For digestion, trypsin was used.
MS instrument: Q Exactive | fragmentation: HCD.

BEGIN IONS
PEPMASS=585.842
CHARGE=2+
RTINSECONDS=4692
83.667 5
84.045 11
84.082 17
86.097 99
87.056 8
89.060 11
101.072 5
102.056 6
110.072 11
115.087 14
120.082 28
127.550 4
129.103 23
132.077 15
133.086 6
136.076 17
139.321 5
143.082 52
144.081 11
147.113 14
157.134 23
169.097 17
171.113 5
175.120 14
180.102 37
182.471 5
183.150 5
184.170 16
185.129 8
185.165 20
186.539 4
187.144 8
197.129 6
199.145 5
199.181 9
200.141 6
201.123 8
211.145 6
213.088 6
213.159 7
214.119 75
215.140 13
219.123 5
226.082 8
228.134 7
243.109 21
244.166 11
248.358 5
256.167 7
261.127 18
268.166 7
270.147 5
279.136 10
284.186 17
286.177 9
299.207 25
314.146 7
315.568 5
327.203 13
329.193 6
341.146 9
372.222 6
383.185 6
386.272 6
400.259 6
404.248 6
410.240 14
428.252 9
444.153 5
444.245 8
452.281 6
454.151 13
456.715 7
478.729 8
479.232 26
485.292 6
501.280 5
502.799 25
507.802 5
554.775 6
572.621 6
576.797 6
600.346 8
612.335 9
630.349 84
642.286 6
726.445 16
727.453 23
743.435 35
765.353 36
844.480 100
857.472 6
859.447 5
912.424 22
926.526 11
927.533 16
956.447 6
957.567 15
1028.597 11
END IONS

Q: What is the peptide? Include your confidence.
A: AAAITLPEGTVK - 99%

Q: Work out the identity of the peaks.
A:
  84.045 imm E-H2O
  84.082 imm K-NH3
  86.097 imm L/I
  102.056 imm E
  115.087 a2
  129.103 y1-H2O
  143.082 b2
  147.113 y1
  214.119 b3
  256.167 int AAI
  268.166 int AIT-H2O
  286.177 int AIT
  299.207 a4
  327.203 b4
  372.222 y7 2+
  400.259 a5
  404.248 y4
  410.240 b5-H2O
  428.252 b5
  612.335 y6-H2O
  630.349 y6
  743.435 y7
  844.480 y8
  957.567 y9
  1028.597 y10

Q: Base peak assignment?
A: The peak at m/z 844.480 is assigned to y8, which represents the last 8 residues (TLPEGTVK), charge 1+.

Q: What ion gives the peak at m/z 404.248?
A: Assignment for m/z 404.248: y4, i.e. the last 4 residues (GTVK), charge 1+.